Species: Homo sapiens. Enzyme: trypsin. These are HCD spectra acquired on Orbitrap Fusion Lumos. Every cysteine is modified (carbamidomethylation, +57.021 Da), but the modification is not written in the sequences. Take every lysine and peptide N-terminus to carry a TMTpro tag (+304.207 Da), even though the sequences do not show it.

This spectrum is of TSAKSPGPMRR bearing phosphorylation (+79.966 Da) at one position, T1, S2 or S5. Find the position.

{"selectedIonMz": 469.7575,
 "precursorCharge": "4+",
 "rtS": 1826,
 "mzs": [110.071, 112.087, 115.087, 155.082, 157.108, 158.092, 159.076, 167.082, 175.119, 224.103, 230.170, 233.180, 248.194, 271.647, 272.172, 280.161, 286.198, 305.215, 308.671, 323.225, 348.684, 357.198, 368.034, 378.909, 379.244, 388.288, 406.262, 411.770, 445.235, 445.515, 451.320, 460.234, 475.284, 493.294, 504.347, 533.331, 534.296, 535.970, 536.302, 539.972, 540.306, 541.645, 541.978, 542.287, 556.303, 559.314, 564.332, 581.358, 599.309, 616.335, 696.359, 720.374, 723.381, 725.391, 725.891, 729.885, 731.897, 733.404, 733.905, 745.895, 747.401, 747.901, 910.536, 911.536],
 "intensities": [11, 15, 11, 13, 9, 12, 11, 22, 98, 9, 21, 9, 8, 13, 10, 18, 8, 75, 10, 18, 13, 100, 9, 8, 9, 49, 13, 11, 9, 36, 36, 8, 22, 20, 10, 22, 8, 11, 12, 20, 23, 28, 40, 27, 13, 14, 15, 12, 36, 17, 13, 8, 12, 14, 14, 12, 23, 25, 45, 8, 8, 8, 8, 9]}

Site = S5; peptide = TSAKS(+79.97)PGPMRR. S5 fits b2 at 493.294 and b3 at 564.332; the alternative, S2, fails to. On the basis of b1 at 406.262, b2 at 493.294 and b3 at 564.332, the site that fits is S5, not T1.

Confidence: firm, 99%
Annotation: 175.119 -> y1 +R; 559.314 -> y4 +PMR; 280.161 -> y4++; 616.335 -> y5 +G; 308.671 -> y5++; 357.198 -> y6++ +P; 406.262 -> b1 +T; 493.294 -> b2 +S; 564.332 -> b3 +A; 157.108 -> y1-H2O; 158.092 -> y1-NH3; 445.235 -> y3-NH3; 542.287 -> y4-NH3; 271.647 -> y4-NH3++; 599.309 -> y5-NH3; 696.359 -> y6-NH3; 348.684 -> y6-NH3++; 475.284 -> b2-H2O; 533.331 -> b5-H3PO4++; 112.087 -> imm R-NH3; 305.215 -> whole tag